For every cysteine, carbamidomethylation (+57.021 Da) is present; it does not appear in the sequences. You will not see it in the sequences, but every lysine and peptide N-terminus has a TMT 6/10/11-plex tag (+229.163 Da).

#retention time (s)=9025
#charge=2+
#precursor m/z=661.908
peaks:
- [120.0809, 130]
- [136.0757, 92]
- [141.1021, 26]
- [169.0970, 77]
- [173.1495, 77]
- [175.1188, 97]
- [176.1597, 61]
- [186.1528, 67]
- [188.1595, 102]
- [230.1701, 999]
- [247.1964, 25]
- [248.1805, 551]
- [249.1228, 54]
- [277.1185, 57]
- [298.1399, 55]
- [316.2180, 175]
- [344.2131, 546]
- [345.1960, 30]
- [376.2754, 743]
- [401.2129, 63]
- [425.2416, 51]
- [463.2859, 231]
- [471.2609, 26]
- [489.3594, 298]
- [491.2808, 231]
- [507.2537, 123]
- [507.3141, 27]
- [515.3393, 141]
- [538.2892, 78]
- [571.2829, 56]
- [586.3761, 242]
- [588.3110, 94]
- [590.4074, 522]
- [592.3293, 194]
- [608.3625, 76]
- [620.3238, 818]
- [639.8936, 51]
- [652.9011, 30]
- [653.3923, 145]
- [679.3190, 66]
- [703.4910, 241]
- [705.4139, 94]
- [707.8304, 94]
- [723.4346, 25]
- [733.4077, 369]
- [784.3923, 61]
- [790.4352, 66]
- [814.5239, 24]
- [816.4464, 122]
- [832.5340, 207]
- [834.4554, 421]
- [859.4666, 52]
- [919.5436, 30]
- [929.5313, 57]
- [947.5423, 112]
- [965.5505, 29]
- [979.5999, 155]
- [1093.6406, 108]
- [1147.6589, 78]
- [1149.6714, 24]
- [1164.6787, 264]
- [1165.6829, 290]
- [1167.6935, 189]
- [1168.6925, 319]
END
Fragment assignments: 376.2754 (y1) | 489.3594 (y2) | 590.4074 (y3) | 703.4910 (y4) | 832.5340 (y5) | 979.5999 (y6) | 344.2131 (b1) | 491.2808 (b2) | 620.3238 (b3) | 733.4077 (b4) | 834.4554 (b5) | 947.5423 (b6) | 814.5239 (y5-H2O) | 816.4464 (b5-H2O) | 929.5313 (b6-H2O) | 316.2180 (a1) | 463.2859 (a2) | 592.3293 (a3) | 705.4139 (a4) | 919.5436 (a6) | 652.9011 (parent-H2O++) | 653.3923 (parent-NH3++) | 249.1228 (int(FE-CO)) | 277.1185 (int(FE)) | 120.0809 (imm. F) | 230.1701 (tag ion)
Matches:
1. NFEITIK - 99%
PTMs: only the fixed ones; Elemental formula: C56[13C]8H105N11[15N]2O16; Theoretical neutral mass: 1321.8011 Da; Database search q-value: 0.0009; Neutral mass: 1321.801 Da; Residues the ladder does not order: none

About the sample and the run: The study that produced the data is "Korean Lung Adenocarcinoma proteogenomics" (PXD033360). Organism of origin: Homo sapiens. Protein cleavage by trypsin. Which instrument and fragmentation? Q Exactive and HCD.